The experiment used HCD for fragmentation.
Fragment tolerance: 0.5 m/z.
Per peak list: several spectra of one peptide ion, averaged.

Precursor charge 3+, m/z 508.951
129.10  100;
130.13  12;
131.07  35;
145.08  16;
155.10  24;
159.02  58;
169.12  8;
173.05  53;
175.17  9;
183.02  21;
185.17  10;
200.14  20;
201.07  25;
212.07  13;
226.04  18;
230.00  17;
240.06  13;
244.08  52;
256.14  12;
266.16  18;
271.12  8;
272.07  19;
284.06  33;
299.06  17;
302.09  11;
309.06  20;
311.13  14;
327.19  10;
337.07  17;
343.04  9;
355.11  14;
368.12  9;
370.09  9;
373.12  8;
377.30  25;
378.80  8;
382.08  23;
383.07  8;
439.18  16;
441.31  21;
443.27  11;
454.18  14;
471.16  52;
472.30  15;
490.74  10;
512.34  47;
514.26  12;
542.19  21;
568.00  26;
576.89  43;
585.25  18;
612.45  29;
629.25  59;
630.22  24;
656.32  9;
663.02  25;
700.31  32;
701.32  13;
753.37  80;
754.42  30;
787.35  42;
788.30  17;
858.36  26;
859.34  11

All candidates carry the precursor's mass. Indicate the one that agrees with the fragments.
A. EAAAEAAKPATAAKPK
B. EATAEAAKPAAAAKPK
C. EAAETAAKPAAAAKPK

Best fit: B
Count the b and y ions that match: 10 for A, 17 for B and 15 for C.

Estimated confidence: 99%
Peak labels: 129.10 [y1-H2O] | 173.05 [a2] | 183.02 [b2-H2O] | 201.07 [b2] | 244.08 [y2] | 284.06 [b3-H2O] | 302.09 [b3] | 355.11 [b4-H2O or y3-NH3] | 373.12 [b4] | 377.30 [y8²⁺] | 441.31 [y9²⁺] | 443.27 [y4] | 471.16 [b10²⁺] | 512.34 [y11²⁺] | 514.26 [y5] | 576.89 [y12²⁺] | 585.25 [y6] | 612.45 [y13²⁺] | 656.32 [y7] | 663.02 [y14²⁺] | 753.37 [y8] | 754.42 [y8 M+1]